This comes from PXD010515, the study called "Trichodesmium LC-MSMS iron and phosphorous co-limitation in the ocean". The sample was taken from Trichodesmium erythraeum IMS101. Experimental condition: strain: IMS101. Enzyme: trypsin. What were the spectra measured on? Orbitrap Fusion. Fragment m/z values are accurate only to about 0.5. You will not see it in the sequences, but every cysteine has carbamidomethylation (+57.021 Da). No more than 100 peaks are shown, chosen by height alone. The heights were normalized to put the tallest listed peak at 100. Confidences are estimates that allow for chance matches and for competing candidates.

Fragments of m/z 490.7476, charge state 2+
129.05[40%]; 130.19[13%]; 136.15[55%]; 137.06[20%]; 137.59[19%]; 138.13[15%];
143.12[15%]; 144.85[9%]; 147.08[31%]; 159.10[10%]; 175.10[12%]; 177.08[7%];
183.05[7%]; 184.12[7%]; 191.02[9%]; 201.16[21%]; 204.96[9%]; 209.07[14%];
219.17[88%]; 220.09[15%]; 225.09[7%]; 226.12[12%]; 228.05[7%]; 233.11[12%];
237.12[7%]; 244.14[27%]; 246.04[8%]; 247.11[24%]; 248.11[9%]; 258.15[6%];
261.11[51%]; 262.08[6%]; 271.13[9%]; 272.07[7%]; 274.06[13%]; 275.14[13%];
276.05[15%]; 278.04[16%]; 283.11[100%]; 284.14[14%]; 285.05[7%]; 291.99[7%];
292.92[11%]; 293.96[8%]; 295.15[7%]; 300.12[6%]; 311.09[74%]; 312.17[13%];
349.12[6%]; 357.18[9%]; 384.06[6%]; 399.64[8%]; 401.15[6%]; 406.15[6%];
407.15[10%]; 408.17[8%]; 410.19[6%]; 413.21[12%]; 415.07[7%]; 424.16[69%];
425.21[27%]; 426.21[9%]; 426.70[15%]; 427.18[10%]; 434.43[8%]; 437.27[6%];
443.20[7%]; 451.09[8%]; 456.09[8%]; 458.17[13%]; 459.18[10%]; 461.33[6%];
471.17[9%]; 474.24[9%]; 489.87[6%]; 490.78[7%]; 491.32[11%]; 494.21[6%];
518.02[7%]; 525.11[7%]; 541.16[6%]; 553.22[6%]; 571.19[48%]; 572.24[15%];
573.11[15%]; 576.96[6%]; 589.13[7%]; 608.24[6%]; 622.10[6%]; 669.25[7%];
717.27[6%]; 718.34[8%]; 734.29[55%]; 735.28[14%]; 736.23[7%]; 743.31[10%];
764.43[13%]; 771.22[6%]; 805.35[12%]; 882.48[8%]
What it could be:
- VFYFYNK [very high, 99%]
Chemical formula: C51H65N9O11
Monoisotopic mass: 979.4804 Da
Bonds covered: 5 of 6
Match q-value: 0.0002
Protein: Polyphosphate kinase (ppk, Q116U7)
Organism: Trichodesmium erythraeum
Neutral mass: 979.481 Da
Residues the ladder does not order: V1-F2
Ion assignments:
147.08 → y1
261.11 → y2
424.16 → y3
571.19 → y4
734.29 → y5
247.11 → b2
410.19 → b3
129.05 → y1-H2O
406.15 → y3-H2O
407.15 → y3-NH3
553.22 → y4-H2O
717.27 → y5-NH3
219.17 → a2
136.15 → imm(Y)
425.21 → y3 isotope
572.24 → y4 isotope
735.28 → y5 isotope